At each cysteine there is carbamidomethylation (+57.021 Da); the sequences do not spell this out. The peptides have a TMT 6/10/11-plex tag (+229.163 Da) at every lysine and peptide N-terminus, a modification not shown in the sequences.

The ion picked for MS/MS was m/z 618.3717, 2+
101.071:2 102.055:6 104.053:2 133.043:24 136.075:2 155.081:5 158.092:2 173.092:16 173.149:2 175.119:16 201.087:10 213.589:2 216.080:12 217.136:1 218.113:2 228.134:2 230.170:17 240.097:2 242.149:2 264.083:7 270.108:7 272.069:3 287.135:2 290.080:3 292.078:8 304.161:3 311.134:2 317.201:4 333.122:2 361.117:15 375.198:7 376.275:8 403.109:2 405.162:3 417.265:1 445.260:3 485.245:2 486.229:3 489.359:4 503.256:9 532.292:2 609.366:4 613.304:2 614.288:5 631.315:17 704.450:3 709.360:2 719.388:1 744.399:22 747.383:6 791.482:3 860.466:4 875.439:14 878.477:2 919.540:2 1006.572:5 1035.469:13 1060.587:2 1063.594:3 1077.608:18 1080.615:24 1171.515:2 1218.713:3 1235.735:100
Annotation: {"y1 +K": 376.275, "y2 +L": 489.359, "y4 +SQ": 704.450, "y5 +S": 791.482, "y6 +Q": 919.540, "b1 +S": 317.201, "b2 +Q": 445.260, "b3 +S": 532.292, "b5 +SQ": 747.383, "b6 +L": 860.466, "a2": 417.265, "a5": 719.388, "prec-H2O^2": 609.366, "prec": 1235.735, "Q immonium": 101.071, "intact tag": 230.170}
Proposed peptide: SQSSQLK
Confidence: good, 90%
Molecular formula: C47[13C]8H96N12[15N]2O17
Precursor error: +0.1 ppm
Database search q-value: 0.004
Source protein: Beta/gamma crystallin domain-containing protein 1 (CRYBG1, Q9Y4K1)
Residues the ladder does not order: S4-Q5

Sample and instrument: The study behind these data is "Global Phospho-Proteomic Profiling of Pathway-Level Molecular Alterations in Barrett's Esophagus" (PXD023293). The sample is from Homo sapiens. Conditions of this sample: material: esophageal biopsy; multiplexed: Barrett's esophagus, paired adjacent normal and non-Barrett's control biopsies. Protease used: trypsin. Measurements were performed with Q Exactive HF-X as the instrument. Note that fragments of known charge are reported as if singly charged.